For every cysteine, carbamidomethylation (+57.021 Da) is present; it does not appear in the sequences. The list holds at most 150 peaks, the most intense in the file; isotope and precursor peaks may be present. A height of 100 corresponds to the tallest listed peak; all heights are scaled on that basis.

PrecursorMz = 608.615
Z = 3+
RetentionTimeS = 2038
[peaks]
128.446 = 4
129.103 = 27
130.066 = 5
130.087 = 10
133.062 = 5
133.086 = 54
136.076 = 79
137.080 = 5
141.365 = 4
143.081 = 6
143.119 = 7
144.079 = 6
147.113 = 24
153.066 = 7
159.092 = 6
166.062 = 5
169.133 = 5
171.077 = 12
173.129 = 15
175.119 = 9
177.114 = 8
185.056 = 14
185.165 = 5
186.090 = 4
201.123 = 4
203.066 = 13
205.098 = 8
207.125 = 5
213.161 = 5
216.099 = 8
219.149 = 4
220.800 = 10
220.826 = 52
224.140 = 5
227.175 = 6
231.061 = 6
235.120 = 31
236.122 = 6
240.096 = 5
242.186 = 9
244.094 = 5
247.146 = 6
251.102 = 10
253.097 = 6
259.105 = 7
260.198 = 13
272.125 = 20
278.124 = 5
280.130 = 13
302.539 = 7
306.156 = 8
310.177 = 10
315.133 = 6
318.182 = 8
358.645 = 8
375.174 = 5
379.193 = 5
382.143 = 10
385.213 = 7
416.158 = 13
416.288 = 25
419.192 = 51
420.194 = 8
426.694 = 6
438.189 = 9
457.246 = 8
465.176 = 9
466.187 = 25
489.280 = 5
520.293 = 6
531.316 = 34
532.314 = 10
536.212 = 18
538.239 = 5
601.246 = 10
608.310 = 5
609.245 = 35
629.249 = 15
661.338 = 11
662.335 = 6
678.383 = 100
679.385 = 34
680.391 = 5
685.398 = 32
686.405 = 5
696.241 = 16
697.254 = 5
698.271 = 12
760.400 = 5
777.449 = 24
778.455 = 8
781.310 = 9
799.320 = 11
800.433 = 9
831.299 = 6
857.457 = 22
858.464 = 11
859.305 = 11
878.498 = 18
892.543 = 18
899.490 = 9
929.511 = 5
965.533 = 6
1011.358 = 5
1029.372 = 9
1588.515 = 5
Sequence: DDPHACYSTVFDK(+27.99)LK
Est. probability: 0.90
Mods: formylation on K13; Chemical formula: C80H118N20O27S; Theoretical neutral mass: 1822.8196 Da; Matched intensity: 44%; Backbone bonds with an ion: 12 of 14; Taxon: Bos taurus; Neutral mass: 1822.823 Da; Order not fixed by the main ion series: P3-H4
Labelled peaks: y(1) = 147.113, y(2) = 260.198, y(3) = 416.288, y(4) = 531.316, y(5) = 678.383, y(6) = 777.449, y(7) = 878.498, y(8) = 965.533, b(2) = 231.061, b(4) = 465.176, b(5) = 536.212, b(6) = 696.241, b(7) = 859.305, y(1)-H2O = 129.103, y(1)-NH3 = 130.087, y(2)-H2O = 242.186, b(9)-H2O = 1029.372, a(2) = 203.066, int. PHA = 306.156, int. FDK(+27.99) = 419.192, int. PHAC = 466.187, int. PHACY = 629.249, imm(Y) = 136.076, imm(Y) isotope = 137.080, int. FDK(+27.99) isotope = 420.194, y(5) isotope = 679.385, y(5) 2nd isotope = 680.391, y(6) isotope = 778.455

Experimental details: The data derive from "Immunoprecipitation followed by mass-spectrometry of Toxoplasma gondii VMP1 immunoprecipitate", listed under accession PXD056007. The sample material stems from Toxoplasma gondii RH. Experimental condition: strain: RH TIR1; material: tachyzoites grown in human foreskin fibroblasts; genotype: parental (RHTIR1); treatment: no auxin (IAA); time: 48 h post-infection; extract: anti-HA immunoprecipitate. Peptides were produced with trypsin as the protease. Instrument = Q Exactive HF; fragmentation = HCD.